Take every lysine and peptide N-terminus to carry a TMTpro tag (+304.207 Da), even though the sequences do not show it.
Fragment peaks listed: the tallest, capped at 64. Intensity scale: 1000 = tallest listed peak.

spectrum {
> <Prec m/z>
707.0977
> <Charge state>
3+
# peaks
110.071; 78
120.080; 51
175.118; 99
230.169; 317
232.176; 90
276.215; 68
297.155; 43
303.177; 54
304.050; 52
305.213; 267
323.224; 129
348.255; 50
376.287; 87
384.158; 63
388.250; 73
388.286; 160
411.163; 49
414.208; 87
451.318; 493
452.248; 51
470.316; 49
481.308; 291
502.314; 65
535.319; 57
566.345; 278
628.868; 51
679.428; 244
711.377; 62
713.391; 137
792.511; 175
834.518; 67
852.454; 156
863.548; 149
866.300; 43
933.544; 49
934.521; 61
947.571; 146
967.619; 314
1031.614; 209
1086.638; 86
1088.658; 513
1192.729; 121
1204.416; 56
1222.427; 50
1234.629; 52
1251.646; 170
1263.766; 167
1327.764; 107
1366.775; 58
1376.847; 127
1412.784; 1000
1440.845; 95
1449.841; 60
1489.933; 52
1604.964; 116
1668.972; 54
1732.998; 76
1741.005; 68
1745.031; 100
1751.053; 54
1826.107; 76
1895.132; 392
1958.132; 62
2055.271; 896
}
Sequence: M(ox)FKPQALLDK
Assignment confidence: confident
Also possible: nothing close
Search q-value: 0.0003
Source protein: Fermitin family homolog 2 (Fermt2, Q8CIB5)
Organism: Mus musculus
Neutral mass: 2118.271 Da
Peak assignments: [(1088.66, "y7"), (451.32, "y1"), (967.62, "b3-CH4SO"), (566.35, "y2"), (305.21, "whole tag"), (679.43, "y3"), (1031.61, "b3"), (792.51, "y4"), (1263.77, "b6-CH4SO"), (863.55, "y5"), (1376.85, "b7-CH4SO"), (1192.73, "b5-CH4SO"), (1604.96, "b9-CH4SO"), (1327.76, "b6"), (1440.85, "b7"), (388.25, "y4-NH3 2+"), (834.52, "y9 2+"), (535.32, "b2-CH4SO"), (1668.97, "b9"), (1489.93, "b8-CH4SO"), (628.87, "b5 2+"), (120.08, "F immonium"), (452.25, "b1"), (297.16, "int. PQA")]

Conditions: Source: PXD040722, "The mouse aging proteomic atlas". In terms of species, the sample is from Mus musculus. Experimental condition: strain: C57BL/6J; genotype: wild type; mixed in run: ages 6, 15, 24 and 30 months. The protein sample was treated with trypsin for digestion. The mass spectrometer used for acquisition was Orbitrap Fusion Lumos.